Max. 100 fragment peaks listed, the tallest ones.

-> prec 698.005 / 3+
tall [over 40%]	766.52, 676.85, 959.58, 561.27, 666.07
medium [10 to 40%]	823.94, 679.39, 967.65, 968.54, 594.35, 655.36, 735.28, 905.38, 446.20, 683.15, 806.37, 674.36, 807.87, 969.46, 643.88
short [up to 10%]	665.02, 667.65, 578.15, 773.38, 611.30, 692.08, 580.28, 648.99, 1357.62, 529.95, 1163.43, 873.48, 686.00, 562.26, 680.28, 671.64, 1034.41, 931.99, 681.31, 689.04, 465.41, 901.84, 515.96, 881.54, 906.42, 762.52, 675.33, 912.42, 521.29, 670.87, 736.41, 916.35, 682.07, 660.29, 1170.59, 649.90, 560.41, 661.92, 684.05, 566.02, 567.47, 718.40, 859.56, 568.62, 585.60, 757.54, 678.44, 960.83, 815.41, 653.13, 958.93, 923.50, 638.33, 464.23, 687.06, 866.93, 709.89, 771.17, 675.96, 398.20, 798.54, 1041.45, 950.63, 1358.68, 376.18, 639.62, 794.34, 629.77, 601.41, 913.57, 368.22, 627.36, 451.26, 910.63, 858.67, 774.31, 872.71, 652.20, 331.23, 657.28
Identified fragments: y6 735.28 | y7 806.37 | y8 905.38 | y9 1034.41 | y10 1163.43 | y11 2+ 660.29 | y12 2+ 709.89 | y13 2+ 766.52 | y14 2+ 823.94 | b1 331.23 | b2 446.20 | b3 561.27 | b4 674.36 | b5 773.38 | b8 2+ 594.35 | b9 2+ 643.88 | b10 1357.62 | b10 2+ 679.39 | b12 2+ 807.87 | b15 2+ 959.58 | parent-H2O 3+ 692.08 | b3 isotope 562.26 | b4 isotope 675.33 | y6 isotope 736.41 | b5 isotope 774.31 | y8 isotope 906.42 | b10 isotope 1358.68
Match: (+229.16)-TDDLVREEVAPC(+57.02)MGDR 0.99
Theoretical neutral mass: 2090.9928 Da
Share of listed intensity explained: 51%
Bond coverage: 12 of 15

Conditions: Organism(s): Homo sapiens. Recorded for this sample: run type: fraction series; strain: Jurkat; material: cells; health: T-cell acute lymphoblastic leukemia cell line; time: 4 hours; tmt channels: vehicle (DMSO) x3, ALV1 1 µM, ALV2 1 µM; fraction: 4. Protease: trypsin. Fragmentation by CID; spectra measured on Orbitrap Fusion Lumos. MS2 resolution: low (0.5 m/z tolerance).